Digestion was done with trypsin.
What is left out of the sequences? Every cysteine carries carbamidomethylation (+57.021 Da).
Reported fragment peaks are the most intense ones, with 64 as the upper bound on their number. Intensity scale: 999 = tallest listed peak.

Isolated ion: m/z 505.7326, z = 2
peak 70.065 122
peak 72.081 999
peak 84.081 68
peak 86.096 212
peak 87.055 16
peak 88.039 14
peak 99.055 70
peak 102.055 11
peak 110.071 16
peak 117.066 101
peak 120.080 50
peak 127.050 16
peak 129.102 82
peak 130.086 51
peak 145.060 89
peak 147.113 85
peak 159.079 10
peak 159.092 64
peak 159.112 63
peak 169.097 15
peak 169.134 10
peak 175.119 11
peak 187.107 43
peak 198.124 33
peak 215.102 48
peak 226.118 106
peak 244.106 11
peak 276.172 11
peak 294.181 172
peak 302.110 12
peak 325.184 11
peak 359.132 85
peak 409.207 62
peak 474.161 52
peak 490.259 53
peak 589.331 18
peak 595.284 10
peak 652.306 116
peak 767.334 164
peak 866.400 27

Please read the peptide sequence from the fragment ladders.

The 2+ precursor ion, m/z 505.7326, has neutral mass 1009.451 Da.

Series: y; read from: C-terminus; start: water plus a proton (19.018):
y1 147.113: +128.095 = K
y2 294.181: +147.068 = F
y3 409.207: +115.026 = D
y4 595.284: +186.077 = W
y5 652.306: +57.022 = G
y6 767.334: +115.028 = D
y7 866.400: +99.066 = V
Going from the last y ion to the whole peptide (MH+): 144.06 = possibly G + S

Putting the steps together: <gap 144.06>VDGWDFK. This is not a full sequence.

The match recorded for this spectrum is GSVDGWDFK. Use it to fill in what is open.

144.06 Da is GS, whose residues add up to 144.053.
Peptide mass: 1009.451 Da (calculated).

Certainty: confident
Peak assignments:
imm(V) 72.081
y2 294.181
y6 767.334
y5 652.306
b3-H2O 226.118
a2 117.066
b2 145.060
internal DGW 359.132
y1 147.113
y1-H2O 129.102
imm(K-NH3) 84.081
imm(W) 159.092
internal SV-CO 159.112
y3 409.207
internal DGWD 474.161
y1-NH3 130.086
imm(F) 120.080
internal VD 215.102
internal SV 187.107
y7 866.400
b2-H2O 127.050
internal SV-H2O 169.097
imm(D) 88.039
internal GW 244.106
y2-H2O 276.172
y4 595.284